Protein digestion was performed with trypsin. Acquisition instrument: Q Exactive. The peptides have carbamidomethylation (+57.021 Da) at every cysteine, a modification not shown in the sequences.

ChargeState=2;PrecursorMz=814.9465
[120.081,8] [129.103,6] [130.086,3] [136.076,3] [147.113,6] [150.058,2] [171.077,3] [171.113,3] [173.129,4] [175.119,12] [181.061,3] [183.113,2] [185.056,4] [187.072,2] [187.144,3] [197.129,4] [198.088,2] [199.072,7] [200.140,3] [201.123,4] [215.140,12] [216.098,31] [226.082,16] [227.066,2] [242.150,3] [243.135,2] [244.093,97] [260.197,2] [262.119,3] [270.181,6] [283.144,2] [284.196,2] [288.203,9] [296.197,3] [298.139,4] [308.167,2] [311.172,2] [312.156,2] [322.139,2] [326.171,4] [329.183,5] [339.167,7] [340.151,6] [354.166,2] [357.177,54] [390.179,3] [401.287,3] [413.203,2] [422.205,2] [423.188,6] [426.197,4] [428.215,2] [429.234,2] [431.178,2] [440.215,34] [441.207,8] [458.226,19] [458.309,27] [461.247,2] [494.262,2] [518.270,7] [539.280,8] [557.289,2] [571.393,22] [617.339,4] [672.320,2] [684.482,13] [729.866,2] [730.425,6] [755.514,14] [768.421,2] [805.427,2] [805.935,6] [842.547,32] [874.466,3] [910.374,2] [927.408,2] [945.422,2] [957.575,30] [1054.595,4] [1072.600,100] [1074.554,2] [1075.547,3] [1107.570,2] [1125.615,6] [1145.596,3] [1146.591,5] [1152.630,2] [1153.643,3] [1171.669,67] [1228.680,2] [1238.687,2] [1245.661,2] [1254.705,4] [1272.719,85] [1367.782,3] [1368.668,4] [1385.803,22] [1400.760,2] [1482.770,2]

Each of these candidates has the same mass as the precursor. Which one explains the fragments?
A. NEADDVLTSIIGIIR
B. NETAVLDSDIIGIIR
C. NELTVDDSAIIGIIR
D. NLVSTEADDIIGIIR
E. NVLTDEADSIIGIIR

C
The b and y ions that match come to 9 for A, 9 for B, 19 for C, 7 for D and 9 for E.

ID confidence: very strong
Fragment ions: 171.113 is internal IG | 173.129 is internal TV-CO | 175.119 is y1 | 183.113 is internal TV-H2O | 187.144 is internal LT-CO | 197.129 is internal LT-H2O | 201.123 is internal TV | 215.140 is internal LT | 216.098 is a2 | 226.082 is b2-H2O | 227.066 is b2-NH3 | 243.135 is internal EL | 244.093 is b2 | 284.196 is internal IIG | 288.203 is y2 | 329.183 is a3 | 339.167 is b3-H2O | 340.151 is b3-NH3 | 357.177 is b3 | 401.287 is y3 | 429.234 is internal LTVD | 431.178 is internal TVDD | 440.215 is b4-H2O | 458.226 is b4 | 458.309 is y4 | 539.280 is b5-H2O | 557.289 is b5 | 571.393 is y5 | 672.320 is b6 | 684.482 is y6 | 755.514 is y7 | 805.935 is p-H2O^2 | 842.547 is y8 | 927.408 is b9-H2O | 945.422 is b9 | 957.575 is y9 | 1054.595 is y10-H2O | 1072.600 is y10 | 1171.669 is y11 | 1254.705 is y12-H2O | 1272.719 is y12 | 1367.782 is y13-H2O | 1385.803 is y13